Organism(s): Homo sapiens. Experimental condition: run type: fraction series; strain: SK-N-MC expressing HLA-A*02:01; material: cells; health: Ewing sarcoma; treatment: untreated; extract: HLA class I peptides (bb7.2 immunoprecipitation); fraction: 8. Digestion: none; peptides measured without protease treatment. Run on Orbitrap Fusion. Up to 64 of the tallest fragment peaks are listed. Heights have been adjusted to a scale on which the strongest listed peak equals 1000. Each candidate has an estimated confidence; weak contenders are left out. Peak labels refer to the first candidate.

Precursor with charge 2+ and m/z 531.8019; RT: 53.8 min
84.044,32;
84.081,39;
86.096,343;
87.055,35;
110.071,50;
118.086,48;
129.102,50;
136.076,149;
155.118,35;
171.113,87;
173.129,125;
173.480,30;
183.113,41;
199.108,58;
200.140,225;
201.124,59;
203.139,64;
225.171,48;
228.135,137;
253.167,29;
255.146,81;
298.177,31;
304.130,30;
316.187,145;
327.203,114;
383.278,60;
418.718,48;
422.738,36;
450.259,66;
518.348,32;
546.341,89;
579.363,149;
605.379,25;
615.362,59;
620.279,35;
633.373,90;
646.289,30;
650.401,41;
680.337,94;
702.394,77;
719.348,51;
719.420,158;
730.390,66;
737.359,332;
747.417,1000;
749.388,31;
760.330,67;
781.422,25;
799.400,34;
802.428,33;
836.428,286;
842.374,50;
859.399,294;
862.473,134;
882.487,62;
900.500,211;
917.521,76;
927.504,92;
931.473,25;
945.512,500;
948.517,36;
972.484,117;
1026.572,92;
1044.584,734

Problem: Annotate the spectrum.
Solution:
y1: 118.086
y3: 316.187
b3: 383.278
b4: 546.341
b5: 633.373
b6: 747.417
b7^2: 422.738
b8: 945.512
y2-H2O: 201.124
y3-H2O: 298.177
b2-NH3: 253.167
b5-H2O: 615.362
b6-NH3: 730.390
b8-H2O: 927.504
a4: 518.348
a5: 605.379
a6: 719.420
a8: 917.521
immonium L/I: 86.096
immonium N: 87.055
immonium Y: 136.076

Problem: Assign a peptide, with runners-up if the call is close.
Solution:
#1 RLLYSNPTV, near certain

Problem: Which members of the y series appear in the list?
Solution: y1 and y3.

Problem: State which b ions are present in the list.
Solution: b3, b4, b5, b6, b7 and b8.